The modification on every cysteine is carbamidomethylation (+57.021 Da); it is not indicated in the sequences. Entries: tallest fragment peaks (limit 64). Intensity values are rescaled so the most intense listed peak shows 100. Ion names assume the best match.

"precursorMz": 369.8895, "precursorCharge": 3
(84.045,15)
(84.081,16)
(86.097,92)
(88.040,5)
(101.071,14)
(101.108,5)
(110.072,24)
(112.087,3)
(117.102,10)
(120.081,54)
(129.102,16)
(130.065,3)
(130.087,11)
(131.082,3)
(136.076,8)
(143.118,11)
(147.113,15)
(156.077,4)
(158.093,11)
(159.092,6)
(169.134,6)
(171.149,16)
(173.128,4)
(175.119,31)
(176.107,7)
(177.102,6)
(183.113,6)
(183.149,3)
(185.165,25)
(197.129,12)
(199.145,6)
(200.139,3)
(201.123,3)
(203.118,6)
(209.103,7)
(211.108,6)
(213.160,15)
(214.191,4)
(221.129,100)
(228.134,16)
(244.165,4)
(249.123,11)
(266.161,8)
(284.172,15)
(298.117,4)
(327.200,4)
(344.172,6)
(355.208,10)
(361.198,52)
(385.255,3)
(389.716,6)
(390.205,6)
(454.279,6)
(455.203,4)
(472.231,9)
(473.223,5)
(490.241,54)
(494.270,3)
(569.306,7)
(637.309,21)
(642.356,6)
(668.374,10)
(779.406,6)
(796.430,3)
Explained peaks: 84.045 imm Q-NH3 | 84.081 imm K-NH3 | 86.097 imm L/I | 88.040 imm D | 101.071 imm Q | 101.108 imm K | 110.072 imm H | 129.102 y1-H2O | 130.087 y1-NH3 | 147.113 y1 | 185.165 a2 | 213.160 b2 | 266.161 y2-H2O | 284.172 y2 | 327.200 int VVQ | 355.208 y3 | 389.716 y7-H2O++ | 390.205 y7-NH3++ | 454.279 y4 | 569.306 y5 | 668.374 y6 | 779.406 y7-NH3 | 796.430 y7
Top hit: IVVQVDVAHK, 0.99
Calculated mass: 1106.6448 Da
Precursor mass error: +1.7 ppm
Cleavages seen: 8 of 9
Protein: CARMIL pleckstrin homology domain-containing protein (crml-1, Q21301)
Position in protein: 32-41
Taxon: Caenorhabditis elegans
Order not shown by the fragments: I1-V2

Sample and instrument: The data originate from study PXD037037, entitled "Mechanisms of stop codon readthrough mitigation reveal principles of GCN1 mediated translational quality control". The study covers Caenorhabditis elegans and Homo sapiens. Digestion: trypsin. The instrument in this experiment was Q Exactive HF; ions were fragmented by HCD.